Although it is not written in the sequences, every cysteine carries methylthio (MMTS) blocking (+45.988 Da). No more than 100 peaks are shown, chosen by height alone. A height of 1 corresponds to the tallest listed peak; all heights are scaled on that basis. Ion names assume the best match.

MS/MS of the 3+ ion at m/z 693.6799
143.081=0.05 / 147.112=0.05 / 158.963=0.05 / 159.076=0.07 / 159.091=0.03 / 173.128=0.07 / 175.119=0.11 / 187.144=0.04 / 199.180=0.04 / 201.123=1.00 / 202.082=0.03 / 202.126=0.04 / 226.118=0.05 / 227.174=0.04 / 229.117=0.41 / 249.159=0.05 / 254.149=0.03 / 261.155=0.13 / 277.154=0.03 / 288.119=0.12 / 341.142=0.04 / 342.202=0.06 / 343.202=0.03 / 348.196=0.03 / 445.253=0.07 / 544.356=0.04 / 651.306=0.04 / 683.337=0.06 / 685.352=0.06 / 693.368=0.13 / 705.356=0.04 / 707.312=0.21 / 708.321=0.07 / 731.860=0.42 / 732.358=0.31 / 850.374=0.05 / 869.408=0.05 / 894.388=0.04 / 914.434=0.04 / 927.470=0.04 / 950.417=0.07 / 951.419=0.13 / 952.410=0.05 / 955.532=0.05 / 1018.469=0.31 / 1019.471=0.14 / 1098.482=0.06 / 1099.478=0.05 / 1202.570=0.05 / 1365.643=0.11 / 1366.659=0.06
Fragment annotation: 147.11 (y1 +K), 261.16 (y2 +N), 1018.47 (y9), 1365.64 (y12 +PLH), 683.34 (y12^2), 731.86 (y13^2 +P), 869.41 (y16^2 +SST), 229.12 (b2 +DI), 342.20 (b3 +L), 201.12 (a2), 199.18 (internal-IL-CO), 227.17 (internal-IL), 445.25 (internal-PPLH), 202.13 (a2 iso1), 732.36 (y13^2 iso1), 1019.47 (y9 iso1)
Call: DILSSTPPLHPSEVTEDNK
Conf.: strong, 90%
Runners-up: none
PTMs: none; Monoisotopic mass: 2078.0168 Da; Matched intensity: 60%; Cleavages seen: 7 of 18; Protein match: Vacuolar protein sorting-associated protein 62 (VPS62, P53285)

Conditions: The biological material was derived from Saccharomyces cerevisiae. The sample: material: whole cell lysate, affinity pulldown eluate; medium: YPD; time: mid-exponential phase. enzyme=trypsin. Instrument: Q Exactive.